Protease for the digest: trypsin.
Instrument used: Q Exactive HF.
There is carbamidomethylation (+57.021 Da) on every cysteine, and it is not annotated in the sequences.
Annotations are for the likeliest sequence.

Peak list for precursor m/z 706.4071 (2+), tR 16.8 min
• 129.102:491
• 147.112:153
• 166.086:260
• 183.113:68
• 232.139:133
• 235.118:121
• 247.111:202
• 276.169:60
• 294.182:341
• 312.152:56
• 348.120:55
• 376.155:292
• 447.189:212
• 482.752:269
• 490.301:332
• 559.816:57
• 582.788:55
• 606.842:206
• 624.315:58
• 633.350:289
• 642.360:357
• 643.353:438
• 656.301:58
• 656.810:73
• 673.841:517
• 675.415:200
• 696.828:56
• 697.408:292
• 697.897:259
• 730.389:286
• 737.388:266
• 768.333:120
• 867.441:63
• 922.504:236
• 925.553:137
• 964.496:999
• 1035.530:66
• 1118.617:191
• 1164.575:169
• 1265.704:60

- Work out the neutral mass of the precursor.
  Using (m/z − 1.00728) × 2, the mass is 1410.800 Da.

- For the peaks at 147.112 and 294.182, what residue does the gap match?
  With a residue mass of 147.068, phenylalanine (F) matches the gap of 147.070.

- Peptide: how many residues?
  Length: 13 residues.

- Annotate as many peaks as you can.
  147.11: y1, 294.18: y2, 490.30: y4, 675.42: y6, 925.55: y8, 606.84: y11²⁺, 642.36: y12²⁺, 624.32: b6, 737.39: b7, 922.50: b9, 1118.62: b11, 559.82: b11²⁺, 1265.70: b12, 633.35: b12²⁺, 129.10: y1-H2O, 276.17: y2-H2O, 183.11: b2-NH3, 697.41: parent-H2O²⁺, 697.90: parent-NH3²⁺

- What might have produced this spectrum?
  {"KAGTEHLGKPVFK": "99%"}
Likely also present: VM[Oxidation]EAPHSPQSVGR [z=2] - 232.14: y2, 247.11: b2, 376.16: b3, 447.19: b4, 643.35: y6, 768.33: b7, 867.44: y8, 964.50: y9, 1035.53: y10, 1164.58: y11